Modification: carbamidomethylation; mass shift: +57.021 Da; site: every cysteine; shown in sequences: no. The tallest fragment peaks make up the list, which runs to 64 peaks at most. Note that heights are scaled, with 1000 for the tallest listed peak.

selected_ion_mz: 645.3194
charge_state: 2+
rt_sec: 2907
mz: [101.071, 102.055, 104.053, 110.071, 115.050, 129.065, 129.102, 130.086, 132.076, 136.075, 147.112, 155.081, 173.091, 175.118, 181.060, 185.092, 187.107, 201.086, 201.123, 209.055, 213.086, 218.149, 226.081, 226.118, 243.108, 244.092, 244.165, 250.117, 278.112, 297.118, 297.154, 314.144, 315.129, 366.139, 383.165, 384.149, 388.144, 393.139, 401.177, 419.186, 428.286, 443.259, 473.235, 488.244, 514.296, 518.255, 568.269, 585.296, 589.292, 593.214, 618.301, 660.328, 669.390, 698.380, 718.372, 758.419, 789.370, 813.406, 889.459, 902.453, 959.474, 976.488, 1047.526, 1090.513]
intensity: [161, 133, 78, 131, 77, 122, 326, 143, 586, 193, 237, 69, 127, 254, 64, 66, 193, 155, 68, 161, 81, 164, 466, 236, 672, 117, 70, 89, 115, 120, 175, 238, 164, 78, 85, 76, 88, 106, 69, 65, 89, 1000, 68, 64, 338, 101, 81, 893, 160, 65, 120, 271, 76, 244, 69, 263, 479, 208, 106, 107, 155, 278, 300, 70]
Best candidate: NQASMLMAPQAK, firm, 99%
Mods: none; Chemical formula: C53H92N16O17S2; Calculated mass: 1288.6268 Da; Precursor error: -2.0 ppm; Intensity explained: 44%; Backbone bonds with an ion: 8 of 11; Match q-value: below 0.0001; Precursor neutral mass: 1288.624 Da; Order taken from the database: N1-Q2, L6-M7, P9-Q10
Ions assigned:
147.112,y1
218.149,y2
443.259,y4
514.296,y5
758.419,y7
889.459,y8
976.488,y9
1047.526,y10
243.108,b2
314.144,b3
401.177,b4
129.102,y1-H2O
130.086,y1-NH3
201.123,y2-NH3
226.081,b2-NH3
297.118,b3-NH3
383.165,b4-H2O
384.149,b4-NH3
297.154,int APQ
101.071,immonium Q
104.053,immonium M
Likely co-fragmented peptide: AENYDIPPTDR (2+), giving y1 175.118, b2 201.086, b3 315.129, y4 488.244, y5 585.296, b5 593.214, y6 698.380, y7 813.406, y9 1090.513

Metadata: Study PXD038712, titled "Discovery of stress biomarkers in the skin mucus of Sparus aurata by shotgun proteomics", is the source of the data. The biological material was derived from Sparus aurata. Conditions of this sample: material: skin mucus; treatment: hypoxia. Protease used: trypsin. The mass spectrometer used for acquisition was Q Exactive.